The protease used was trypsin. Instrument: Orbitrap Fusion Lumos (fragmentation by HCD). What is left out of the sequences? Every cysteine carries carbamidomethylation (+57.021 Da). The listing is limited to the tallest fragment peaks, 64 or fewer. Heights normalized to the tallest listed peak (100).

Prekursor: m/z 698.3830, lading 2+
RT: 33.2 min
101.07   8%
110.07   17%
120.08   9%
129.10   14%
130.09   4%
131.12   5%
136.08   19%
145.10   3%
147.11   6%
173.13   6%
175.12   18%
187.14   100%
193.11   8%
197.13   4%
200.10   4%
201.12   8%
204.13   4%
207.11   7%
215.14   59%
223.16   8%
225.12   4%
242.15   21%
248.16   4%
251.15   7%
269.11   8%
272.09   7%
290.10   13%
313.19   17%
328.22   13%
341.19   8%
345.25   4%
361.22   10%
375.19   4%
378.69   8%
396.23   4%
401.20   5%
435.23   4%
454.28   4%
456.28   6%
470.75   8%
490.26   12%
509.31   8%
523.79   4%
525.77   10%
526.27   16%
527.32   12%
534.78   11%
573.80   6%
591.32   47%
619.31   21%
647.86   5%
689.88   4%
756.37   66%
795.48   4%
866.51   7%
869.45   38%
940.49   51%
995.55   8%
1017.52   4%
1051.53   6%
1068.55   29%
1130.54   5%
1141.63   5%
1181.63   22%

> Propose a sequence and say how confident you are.
#1 TILQAIHEESVR (high, 99%)

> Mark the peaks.
175.12 -> y1; 361.22 -> y3; 490.26 -> y4; 619.31 -> y5; 756.37 -> y6; 378.69 -> y6++; 869.45 -> y7; 435.23 -> y7++; 940.49 -> y8; 470.75 -> y8++; 1068.55 -> y9; 534.78 -> y9++; 1181.63 -> y10; 591.32 -> y10++; 647.86 -> y11++; 215.14 -> b2; 328.22 -> b3; 456.28 -> b4; 527.32 -> b5; 1051.53 -> y9-NH3; 525.77 -> y9-H2O++; 526.27 -> y9-NH3++; 197.13 -> b2-H2O; 509.31 -> b5-H2O; 187.14 -> a2; 689.88 -> parent-NH3++; 200.10 -> internal-QA; 223.16 -> internal-IH-CO; 242.15 -> internal-LQ; 251.15 -> internal-IH; 313.19 -> internal-LQA; 101.07 -> Q immonium; 110.07 -> H immonium
Another precursor seems to contribute: SSDIEAELVIHGK [z=2] - 147.11 -> y1; 204.13 -> y2; 290.10 -> b3; 341.19 -> y3; 454.28 -> y4; 795.48 -> y7; 866.51 -> y8; 995.55 -> y9